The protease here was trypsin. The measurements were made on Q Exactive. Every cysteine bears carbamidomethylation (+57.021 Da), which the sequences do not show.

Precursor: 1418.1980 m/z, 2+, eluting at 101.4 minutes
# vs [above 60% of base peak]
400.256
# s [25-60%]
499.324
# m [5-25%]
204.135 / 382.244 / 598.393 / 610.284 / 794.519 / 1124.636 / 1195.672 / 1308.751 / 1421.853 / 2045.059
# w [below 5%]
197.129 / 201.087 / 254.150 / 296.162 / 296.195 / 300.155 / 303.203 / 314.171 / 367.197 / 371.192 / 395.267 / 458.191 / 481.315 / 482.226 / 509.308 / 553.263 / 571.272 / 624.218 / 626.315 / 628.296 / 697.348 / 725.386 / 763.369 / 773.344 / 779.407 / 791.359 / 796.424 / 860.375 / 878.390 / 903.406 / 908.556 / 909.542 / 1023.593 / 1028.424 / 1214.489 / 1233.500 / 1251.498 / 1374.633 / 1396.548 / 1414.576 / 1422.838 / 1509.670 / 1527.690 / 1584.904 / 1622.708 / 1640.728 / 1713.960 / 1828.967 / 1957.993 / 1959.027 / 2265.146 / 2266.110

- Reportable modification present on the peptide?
  No, there is none to report.

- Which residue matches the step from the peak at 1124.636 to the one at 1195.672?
  The gap equals 71.036 and corresponds to alanine (A), which has a residue mass of 71.037.

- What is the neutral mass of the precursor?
  Using (m/z − 1.00728) × 2, the mass is 2834.381 Da.

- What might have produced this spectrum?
  EALADAGYSEDEYLLATDNPVVVPVGK
Est. probability: 99%

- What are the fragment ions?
  204.14: y2 +GK; 303.20: y3 +V; 400.26: y4 +P; 499.32: y5 +V; 598.39: y6 +V; 794.52: y8 +PV; 908.56: y9 +N; 1023.59: y10 +D; 1124.64: y11 +T; 1195.67: y12 +A; 1308.75: y13 +L; 1421.85: y14 +L; 1584.90: y15 +Y; 1713.96: y16 +E; 1828.97: y17 +D; 1957.99: y18 +E; 2045.06: y19 +S; 2265.15: y21 +GY; 201.09: b2 +EA; 314.17: b3 +L; 571.27: b6 +ADA; 628.30: b7 +G; 791.36: b8 +Y; 878.39: b9 +S; 1251.50: b12 +EDE; 1414.58: b13 +Y; 1640.73: b15 +LL; 382.24: y4-H2O; 296.16: b3-H2O; 367.20: b4-H2O; 482.23: b5-H2O; 553.26: b6-H2O; 610.28: b7-H2O; 773.34: b8-H2O; 860.38: b9-H2O; 1233.50: b12-H2O; 1396.55: b13-H2O; 1622.71: b15-H2O; 197.13: int(PV); 254.15: int(PVG); 296.20: int(PVV); 300.16: int(LAD); 371.19: int(ALAD); 395.27: int(PVVV)

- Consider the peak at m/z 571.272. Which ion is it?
  The signal at m/z 571.272 is annotated b6: the first 6 residues (EALADA), charge 1+.

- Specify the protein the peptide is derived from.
  Cytochrome c oxidase subunit 2 (ctaC, P08306), residues 171 to 197; it is shared, with other genes numbering 1.

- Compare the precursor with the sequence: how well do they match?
  The calculated value is m/z 1418.2004, and the resulting error is -1.7 ppm.